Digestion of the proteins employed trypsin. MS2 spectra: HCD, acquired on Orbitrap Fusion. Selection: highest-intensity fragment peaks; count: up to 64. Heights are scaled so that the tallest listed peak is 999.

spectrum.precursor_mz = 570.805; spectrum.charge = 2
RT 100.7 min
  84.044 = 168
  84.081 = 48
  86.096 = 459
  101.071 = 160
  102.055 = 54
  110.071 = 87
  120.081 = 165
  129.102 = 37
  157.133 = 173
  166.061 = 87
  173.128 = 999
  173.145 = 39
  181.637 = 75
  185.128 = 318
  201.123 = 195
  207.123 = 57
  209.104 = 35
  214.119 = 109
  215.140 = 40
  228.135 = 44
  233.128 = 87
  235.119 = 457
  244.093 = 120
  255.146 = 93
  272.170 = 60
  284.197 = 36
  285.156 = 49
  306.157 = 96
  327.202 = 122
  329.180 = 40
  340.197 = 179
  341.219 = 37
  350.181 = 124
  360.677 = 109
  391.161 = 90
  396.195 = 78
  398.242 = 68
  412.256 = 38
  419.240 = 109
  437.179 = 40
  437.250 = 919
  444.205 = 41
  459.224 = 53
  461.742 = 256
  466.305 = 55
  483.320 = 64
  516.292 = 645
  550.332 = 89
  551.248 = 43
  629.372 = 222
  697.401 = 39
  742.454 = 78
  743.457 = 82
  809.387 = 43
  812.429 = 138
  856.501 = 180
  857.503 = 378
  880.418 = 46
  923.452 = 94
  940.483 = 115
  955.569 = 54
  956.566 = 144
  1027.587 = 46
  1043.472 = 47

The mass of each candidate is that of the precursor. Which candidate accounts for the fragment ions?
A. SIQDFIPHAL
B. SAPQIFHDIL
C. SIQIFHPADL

A, SIQDFIPHAL. Compare the matched b and y ions: 9 for A, 0 for B and 5 for C.

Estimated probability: 0.99
Peak identities: 340.197 y3 +HAL, 437.250 y4 +P, 550.332 y5 +I, 697.401 y6 +F, 812.429 y7 +D, 940.483 y8 +Q, 201.123 b2 +SI, 329.180 b3 +Q, 444.205 b4 +D, 185.128 y2-H2O, 419.240 y4-H2O, 923.452 y8-NH3, 461.742 y8-H2O(2+), 173.128 a2, 207.123 int PH-CO, 209.104 int HA, 235.119 int PH, 244.093 int QD, 306.157 int PHA, 391.161 int QDF, 84.044 immonium Q-NH3, 86.096 immonium L/I, 101.071 immonium Q, 110.071 immonium H, 120.081 immonium F